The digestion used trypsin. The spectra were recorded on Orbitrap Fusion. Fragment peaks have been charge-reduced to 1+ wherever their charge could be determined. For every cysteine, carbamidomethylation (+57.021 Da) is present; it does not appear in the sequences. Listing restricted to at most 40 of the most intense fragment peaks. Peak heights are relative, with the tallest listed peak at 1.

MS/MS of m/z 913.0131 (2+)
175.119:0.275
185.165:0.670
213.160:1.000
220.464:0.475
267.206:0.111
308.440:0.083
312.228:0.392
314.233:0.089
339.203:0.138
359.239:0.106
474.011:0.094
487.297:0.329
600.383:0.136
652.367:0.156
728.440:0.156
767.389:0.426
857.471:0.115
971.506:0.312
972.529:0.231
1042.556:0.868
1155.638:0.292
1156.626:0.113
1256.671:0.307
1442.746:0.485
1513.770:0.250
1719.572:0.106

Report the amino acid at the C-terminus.
Arginine, i.e. R.

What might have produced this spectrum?
IVVAGETLANEQIQALR
Assignment confidence: 0.99
Could also be: n/a

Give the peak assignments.
y1	175.119
y3	359.239
y4	487.297
y5	600.383
y6	728.440
y7	857.471
y9	1042.556
y10	1155.638
y11	1256.671
y13	1442.746
y14	1513.770
b2	213.160
b3	312.228
b7-H2O	652.367
a2	185.165

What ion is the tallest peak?
m/z 213.160 is assigned as b2, that is, the first 2 residues (IV), charge 1+.

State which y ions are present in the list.
y1, y3, y4, y5, y6, y7, y9, y10, y11, y13 and y14.

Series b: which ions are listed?
b2 and b3.